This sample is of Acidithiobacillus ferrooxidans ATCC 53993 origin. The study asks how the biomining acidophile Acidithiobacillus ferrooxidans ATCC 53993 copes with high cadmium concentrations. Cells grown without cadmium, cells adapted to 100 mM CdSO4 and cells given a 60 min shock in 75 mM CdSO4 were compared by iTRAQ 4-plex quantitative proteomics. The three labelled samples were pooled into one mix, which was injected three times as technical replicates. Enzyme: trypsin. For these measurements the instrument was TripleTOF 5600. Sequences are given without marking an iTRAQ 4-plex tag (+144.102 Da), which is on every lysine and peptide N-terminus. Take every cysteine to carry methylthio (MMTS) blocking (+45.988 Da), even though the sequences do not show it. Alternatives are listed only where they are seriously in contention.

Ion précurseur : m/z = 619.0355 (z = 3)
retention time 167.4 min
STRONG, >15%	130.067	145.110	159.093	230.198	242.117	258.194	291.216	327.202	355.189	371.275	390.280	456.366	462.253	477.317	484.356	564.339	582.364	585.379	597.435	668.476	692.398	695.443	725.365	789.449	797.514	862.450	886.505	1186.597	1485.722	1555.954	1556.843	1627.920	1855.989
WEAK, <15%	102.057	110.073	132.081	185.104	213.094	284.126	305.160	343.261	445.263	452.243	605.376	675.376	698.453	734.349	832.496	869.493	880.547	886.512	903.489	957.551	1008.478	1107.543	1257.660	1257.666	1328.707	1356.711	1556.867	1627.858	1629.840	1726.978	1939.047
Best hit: ILLLAETAPPSGLIFR 0.99
Monoisotopic mass: 1854.1101 Da | Mass error: -13.7 ppm | Intensity explained: 39% | Bonds covered: 11 of 15 | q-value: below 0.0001 | Protein match: Winged helix family transcriptional regulator (DN052_14500, A0A2W1K0V5) | Taxon: Acidithiobacillus ferrooxidans | Stretches of unproven order: G12-R16
Ion assignments: {"a1": 230.198, "b1": 258.194, "y2-NH3": 305.160, "b2": 371.275, "internal-PPSGL": 452.243, "a3": 456.366, "b3": 484.356, "b4": 597.435, "y5": 605.376, "b5": 668.476, "y6-NH3": 675.376, "y6": 692.398, "y7": 789.449, "b6": 797.514, "y8-NH3": 869.493, "b7-H2O": 880.547, "y8": 886.512, "y9": 957.551}